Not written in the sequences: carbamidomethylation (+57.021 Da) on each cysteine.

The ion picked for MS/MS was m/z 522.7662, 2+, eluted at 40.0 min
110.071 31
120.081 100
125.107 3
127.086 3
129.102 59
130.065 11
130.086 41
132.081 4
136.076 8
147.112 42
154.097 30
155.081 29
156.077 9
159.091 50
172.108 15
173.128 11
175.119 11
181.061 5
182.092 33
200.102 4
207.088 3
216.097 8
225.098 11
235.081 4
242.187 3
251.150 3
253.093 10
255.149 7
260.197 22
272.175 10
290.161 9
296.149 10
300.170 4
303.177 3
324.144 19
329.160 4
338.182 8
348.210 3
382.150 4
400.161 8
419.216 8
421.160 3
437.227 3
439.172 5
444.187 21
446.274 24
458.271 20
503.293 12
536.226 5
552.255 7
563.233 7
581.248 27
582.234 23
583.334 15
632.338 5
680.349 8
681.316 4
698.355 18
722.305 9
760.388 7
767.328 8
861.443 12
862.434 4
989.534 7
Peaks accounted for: 110.071 -> imm H | 120.081 -> imm F | 129.102 -> y1-H2O | 130.086 -> y1-NH3 | 147.112 -> y1 | 159.091 -> imm W | 172.108 -> a2 | 182.092 -> b2-H2O | 200.102 -> b2 | 225.098 -> N(deam)H-CO internal | 242.187 -> y2-H2O | 253.093 -> N(deam)H internal | 260.197 -> y2 | 272.175 -> WL-CO internal | 296.149 -> HW-CO internal | 300.170 -> WL internal | 324.144 -> HW internal | 329.160 -> b3-H2O | 400.161 -> FN(deam)H internal | 437.227 -> HWL internal | 439.172 -> N(deam)HW internal | 444.187 -> b4-H2O | 446.274 -> y3 | 552.255 -> N(deam)HWL internal | 581.248 -> b5-H2O | 582.234 -> b5-NH3 | 583.334 -> y4 | 698.355 -> y5 | 767.328 -> b6-H2O
First choice: QAFN(deam)HWLK
P(correct): 99%
Backbone bonds with an ion: 6 of 7
Source protein: Geranylgeranyl pyrophosphate synthase (GGPS1, O95749)
Taxon: Homo sapiens
Observed mass: 1043.518 Da
Order not fixed by the main ion series: Q1-A2

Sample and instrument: Taxonomy: Homo sapiens. Fragmented using HCD.